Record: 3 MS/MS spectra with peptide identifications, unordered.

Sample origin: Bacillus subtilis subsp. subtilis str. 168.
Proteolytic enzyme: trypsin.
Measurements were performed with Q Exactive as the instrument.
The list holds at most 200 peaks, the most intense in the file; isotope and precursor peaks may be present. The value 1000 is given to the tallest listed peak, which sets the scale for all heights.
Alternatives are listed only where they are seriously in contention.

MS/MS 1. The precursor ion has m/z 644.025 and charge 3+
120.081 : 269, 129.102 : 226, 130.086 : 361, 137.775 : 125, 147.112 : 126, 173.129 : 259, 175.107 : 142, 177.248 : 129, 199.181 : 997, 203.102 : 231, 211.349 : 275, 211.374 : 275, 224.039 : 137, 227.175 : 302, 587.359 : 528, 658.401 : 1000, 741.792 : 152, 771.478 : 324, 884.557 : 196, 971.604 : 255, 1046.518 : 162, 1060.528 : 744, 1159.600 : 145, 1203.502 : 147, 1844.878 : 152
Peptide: TTAEKDEALSLIANGLRK (confidence 90%)
Ion assignments:
147.112	y_1
587.359	y_5
658.401	y_6
771.478	y_7
884.557	y_8
971.604	y_9
203.102	b_2
1046.518	b_10
1159.600	b_11
129.102	y_1-H2O
130.086	y_1-NH3
175.107	a_2
199.181	internal LI-CO
227.175	internal LI

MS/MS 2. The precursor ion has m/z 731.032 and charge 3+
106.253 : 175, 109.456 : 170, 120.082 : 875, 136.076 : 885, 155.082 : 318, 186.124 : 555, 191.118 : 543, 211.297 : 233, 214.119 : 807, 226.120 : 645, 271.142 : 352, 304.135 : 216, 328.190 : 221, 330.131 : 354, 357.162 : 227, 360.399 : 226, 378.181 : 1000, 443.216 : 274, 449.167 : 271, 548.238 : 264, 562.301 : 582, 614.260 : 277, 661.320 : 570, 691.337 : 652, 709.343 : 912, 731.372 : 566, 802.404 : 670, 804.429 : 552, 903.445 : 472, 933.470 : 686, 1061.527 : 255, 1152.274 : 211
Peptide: AFDDVLIPGAMQELEALGC[+71.0371]K (confidence 90%)
Ion assignments:
378.181	y_3
562.301	y_5
804.429	y_7
933.470	y_8
1061.527	y_9
709.343	y_13²⁺
449.167	b_4
548.238	b_5
661.320	b_6
304.135	y_2-NH3
191.118	a_2
155.082	internal PG
226.120	internal PGA
330.131	internal DDV
357.162	internal PGAM
443.216	internal DDVL
614.260	internal PGAMQE
120.082	immonium F

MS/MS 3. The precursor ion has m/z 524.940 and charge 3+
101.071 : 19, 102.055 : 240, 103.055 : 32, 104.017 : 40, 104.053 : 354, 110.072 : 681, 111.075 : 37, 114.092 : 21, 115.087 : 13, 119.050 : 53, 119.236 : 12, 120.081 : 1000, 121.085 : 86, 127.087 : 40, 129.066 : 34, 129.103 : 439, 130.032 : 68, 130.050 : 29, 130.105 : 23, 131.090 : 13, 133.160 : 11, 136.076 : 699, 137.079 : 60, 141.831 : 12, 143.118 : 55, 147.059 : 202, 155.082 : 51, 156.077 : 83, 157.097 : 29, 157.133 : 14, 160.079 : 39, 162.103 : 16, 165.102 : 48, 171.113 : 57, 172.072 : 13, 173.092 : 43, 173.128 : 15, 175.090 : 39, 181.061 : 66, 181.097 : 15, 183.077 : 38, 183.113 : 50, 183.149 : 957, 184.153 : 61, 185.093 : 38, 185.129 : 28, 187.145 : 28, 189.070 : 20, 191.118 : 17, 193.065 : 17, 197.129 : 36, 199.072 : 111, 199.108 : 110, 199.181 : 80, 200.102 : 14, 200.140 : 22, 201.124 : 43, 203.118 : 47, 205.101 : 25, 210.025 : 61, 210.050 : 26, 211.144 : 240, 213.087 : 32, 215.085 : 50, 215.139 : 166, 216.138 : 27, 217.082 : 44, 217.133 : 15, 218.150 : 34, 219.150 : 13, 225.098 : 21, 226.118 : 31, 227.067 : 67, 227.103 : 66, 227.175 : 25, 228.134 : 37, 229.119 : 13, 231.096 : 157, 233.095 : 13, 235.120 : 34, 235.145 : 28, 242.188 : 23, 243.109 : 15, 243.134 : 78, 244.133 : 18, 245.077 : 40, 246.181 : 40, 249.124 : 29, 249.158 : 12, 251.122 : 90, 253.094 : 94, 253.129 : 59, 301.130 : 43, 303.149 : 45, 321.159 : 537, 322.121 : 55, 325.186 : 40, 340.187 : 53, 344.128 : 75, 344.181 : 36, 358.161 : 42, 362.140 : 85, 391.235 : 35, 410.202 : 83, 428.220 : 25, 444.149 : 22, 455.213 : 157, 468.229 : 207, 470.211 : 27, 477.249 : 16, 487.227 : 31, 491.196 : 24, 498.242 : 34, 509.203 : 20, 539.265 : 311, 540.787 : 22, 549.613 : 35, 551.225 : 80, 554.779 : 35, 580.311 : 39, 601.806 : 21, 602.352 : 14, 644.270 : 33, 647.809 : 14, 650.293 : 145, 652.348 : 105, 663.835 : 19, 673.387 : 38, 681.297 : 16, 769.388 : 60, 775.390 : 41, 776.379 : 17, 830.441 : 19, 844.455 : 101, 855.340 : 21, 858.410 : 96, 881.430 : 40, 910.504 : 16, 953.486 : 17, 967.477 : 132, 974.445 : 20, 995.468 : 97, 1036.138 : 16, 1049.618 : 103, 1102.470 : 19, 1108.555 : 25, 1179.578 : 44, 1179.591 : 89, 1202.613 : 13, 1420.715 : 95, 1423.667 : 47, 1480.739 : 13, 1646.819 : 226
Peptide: EAGLGVAMGNAQDIVK (confidence 90%)
Ion assignments:
246.181	y_2
602.352	y_5
673.387	y_6
844.455	y_8
1202.613	y_12
601.806	y_12²⁺
428.220	b_5
129.103	y_1-H2O
183.077	b_2-H2O
410.202	b_5-H2O
580.311	b_7-H2O
102.055	a_1
173.092	a_2
101.071	immonium Q
104.053	immonium M
130.105	y_1-H2O M+1